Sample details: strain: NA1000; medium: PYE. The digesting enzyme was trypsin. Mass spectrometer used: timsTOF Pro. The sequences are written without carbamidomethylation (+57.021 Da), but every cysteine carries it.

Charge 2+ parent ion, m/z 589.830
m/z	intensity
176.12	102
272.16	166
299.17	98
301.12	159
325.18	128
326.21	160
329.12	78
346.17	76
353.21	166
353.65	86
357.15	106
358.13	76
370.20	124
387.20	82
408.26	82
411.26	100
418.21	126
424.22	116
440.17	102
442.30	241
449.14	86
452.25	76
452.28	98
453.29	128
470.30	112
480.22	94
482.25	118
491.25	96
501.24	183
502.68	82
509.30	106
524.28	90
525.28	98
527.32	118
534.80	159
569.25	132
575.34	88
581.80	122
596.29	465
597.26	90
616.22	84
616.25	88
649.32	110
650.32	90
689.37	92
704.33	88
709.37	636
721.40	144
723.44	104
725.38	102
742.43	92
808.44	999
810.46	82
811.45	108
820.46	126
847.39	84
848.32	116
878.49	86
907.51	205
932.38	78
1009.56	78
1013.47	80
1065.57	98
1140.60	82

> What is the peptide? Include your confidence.
LGTVVIGGGFMK [0.99]

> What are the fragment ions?
y4 = 482.25 | y6 = 596.29 | y7 = 709.37 | y8 = 808.44 | y9 = 907.51 | y11 = 1065.57 | b3 = 272.16 | b5 = 470.30 | y11-H2O 2+ = 524.28 | b4-H2O = 353.21 | b5-H2O = 452.28

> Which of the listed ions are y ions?
y4, y6, y7, y8, y9 and y11.

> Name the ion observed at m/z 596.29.
The signal at m/z 596.29 corresponds to y6, namely the last 6 residues (GGGFMK), charge 1+.

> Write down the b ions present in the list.
b3 and b5.

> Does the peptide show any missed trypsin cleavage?
Count: 0.